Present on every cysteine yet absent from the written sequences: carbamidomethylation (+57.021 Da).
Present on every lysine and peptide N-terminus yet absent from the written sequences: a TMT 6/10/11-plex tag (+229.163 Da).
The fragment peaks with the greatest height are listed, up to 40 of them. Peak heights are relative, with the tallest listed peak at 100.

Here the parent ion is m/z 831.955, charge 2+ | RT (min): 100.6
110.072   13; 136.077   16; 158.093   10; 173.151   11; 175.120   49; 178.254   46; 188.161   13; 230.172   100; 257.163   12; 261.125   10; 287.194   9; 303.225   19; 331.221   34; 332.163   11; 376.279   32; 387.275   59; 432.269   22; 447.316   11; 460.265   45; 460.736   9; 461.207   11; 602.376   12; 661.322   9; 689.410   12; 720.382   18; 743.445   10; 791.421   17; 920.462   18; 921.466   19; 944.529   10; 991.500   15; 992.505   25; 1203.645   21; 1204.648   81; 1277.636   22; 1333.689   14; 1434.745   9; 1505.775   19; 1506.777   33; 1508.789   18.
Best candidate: TQ[+0.9840]PYAEAVADLVR
Probability: 99%
PTMs: deamidation on Q2
Share of listed intensity explained: 55%
Cleavages seen: 8 of 12
Species: Desulfitobacterium hafniense
Observed mass: 1661.895 Da
Labelled peaks:
110.072   13 = none; 136.077   16 = imm. Y; 158.093   10 = y(1)-NH3+; 173.151   11 = none; 175.120   49 = y(1)+; 178.254   46 = none; 188.161   13 = none; 230.172   100 = cleaved tag; 257.163   12 = y(2)-NH3+; 261.125   10 = none; 287.194   9 = none; 303.225   19 = a(1)+; 331.221   34 = b(1)+; 332.163   11 = int(PYA); 376.279   32 = none; 387.275   59 = y(3)+; 432.269   22 = a(2)+; 447.316   11 = none; 460.265   45 = b(2)+; 460.736   9 = none; 461.207   11 = int(Q[+0.9840]PYA); 602.376   12 = none; 661.322   9 = none; 689.410   12 = none; 720.382   18 = b(4)+; 743.445   10 = y(7)+; 791.421   17 = b(5)+; 920.462   18 = b(6)+; 921.466   19 = b(6)+ iso1; 944.529   10 = none; 991.500   15 = b(7)+; 992.505   25 = none; 1203.645   21 = y(11)+; 1204.648   81 = none; 1277.636   22 = none; 1333.689   14 = none; 1434.745   9 = none; 1505.775   19 = none; 1506.777   33 = none; 1508.789   18 = none.

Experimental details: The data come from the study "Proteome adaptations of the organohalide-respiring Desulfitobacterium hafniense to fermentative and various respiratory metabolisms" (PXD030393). Material from Desulfitobacterium hafniense DCB-2 was analysed. Digestion of the proteins employed trypsin. Fragmentation was carried out by HCD, with Orbitrap Fusion Lumos as the instrument.